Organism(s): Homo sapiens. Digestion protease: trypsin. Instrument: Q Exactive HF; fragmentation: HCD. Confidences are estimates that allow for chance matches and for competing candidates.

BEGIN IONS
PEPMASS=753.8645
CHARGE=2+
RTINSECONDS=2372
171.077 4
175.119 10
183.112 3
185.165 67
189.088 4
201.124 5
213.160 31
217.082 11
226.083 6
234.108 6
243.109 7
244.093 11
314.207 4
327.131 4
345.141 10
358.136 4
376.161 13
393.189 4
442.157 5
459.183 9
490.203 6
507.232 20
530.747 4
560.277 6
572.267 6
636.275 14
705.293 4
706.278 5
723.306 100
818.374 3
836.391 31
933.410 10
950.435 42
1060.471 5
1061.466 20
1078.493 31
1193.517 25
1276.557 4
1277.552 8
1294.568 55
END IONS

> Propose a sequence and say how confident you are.
1. LVTDQNISENW[+31.9898]R, probability 0.90

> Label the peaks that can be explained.
175.119: y1, 183.112: internal VT-H2O, 185.165: a2, 189.088: internal TD-CO, 201.124: internal VT, 213.160: b2, 217.082: internal TD, 243.109: internal QN, 244.093: internal DQ, 314.207: b3, 327.131: internal TDQ-H2O, 345.141: internal TDQ, 358.136: internal DQN, 376.161: y2-NH3, 393.189: y2, 459.183: internal TDQN, 490.203: y3-NH3, 507.232: y3, 530.747: y8-H2O^2+, 636.275: y4, 705.293: y5-H2O, 706.278: y5-NH3, 723.306: y5, 818.374: y6-H2O, 836.391: y6, 933.410: y7-NH3, 950.435: y7, 1061.466: y8-NH3, 1078.493: y8, 1193.517: y9, 1276.557: y10-H2O, 1277.552: y10-NH3, 1294.568: y10